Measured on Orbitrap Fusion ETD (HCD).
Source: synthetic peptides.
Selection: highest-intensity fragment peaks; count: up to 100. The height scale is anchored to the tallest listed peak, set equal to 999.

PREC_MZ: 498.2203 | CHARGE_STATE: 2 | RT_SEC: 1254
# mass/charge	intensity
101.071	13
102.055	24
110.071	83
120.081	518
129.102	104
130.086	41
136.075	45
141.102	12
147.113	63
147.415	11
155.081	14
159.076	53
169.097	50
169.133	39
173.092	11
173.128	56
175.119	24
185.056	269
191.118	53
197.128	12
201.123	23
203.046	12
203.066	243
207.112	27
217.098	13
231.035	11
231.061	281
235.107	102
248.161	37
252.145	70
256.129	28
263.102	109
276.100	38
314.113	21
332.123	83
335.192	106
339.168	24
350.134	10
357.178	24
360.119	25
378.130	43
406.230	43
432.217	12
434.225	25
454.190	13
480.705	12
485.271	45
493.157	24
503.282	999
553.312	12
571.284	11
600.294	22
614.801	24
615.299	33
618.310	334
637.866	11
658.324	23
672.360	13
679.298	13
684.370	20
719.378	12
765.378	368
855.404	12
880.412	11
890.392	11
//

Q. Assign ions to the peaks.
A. 147.113 (y1 +K), 248.161 (y2 +T), 335.192 (y3 +S), 406.230 (y4 +A), 503.282 (y5 +P), 252.145 (y5^2), 618.310 (y6 +D), 765.378 (y7 +F), 880.412 (y8 +D), 231.061 (b2 +DD), 378.130 (b3 +F), 493.157 (b4 +D), 129.102 (y1-H2O), 130.086 (y1-NH3), 485.271 (y5-H2O), 600.294 (y6-H2O), 360.119 (b3-H2O), 203.066 (a2), 350.134 (a3), 141.102 (internal-PA-CO), 159.076 (internal-AS), 169.097 (internal-PA), 235.107 (internal-DF-CO), 256.129 (internal-PAS), 263.102 (internal-DF), 357.178 (internal-PAST), 120.081 (Imm-F)

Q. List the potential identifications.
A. DDFDPASTK
Probability: 0.99